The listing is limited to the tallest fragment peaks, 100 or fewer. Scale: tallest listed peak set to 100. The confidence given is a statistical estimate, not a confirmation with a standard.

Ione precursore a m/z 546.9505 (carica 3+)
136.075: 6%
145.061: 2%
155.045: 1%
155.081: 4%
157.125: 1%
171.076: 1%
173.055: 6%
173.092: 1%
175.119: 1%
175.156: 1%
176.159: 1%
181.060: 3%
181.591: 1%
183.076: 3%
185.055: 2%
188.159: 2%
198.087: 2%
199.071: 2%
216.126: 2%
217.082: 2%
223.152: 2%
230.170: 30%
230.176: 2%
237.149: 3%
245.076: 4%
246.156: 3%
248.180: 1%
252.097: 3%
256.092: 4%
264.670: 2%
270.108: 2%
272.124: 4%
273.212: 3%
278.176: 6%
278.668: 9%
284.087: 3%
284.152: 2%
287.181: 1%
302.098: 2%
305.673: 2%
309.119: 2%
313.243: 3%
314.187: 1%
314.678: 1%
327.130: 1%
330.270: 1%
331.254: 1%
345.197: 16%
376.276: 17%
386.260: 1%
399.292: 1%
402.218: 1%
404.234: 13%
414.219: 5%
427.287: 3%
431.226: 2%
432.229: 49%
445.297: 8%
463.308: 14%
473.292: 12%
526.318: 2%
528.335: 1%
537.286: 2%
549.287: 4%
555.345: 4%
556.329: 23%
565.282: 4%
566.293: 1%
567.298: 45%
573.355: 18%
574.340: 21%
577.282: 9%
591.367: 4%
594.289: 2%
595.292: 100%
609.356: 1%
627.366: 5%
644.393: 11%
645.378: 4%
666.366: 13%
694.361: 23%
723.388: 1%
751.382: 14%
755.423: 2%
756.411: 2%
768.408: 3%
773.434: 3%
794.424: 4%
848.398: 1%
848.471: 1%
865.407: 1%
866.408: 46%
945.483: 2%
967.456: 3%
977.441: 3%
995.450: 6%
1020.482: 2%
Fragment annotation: no assignments
Candidates: unassigned
Neutral mass: 1637.830 Da

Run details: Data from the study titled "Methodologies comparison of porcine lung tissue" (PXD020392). The sample comes from Sus scrofa domesticus. Protease used: trypsin. Mass spectrometer Orbitrap Fusion Lumos, fragmentation HCD.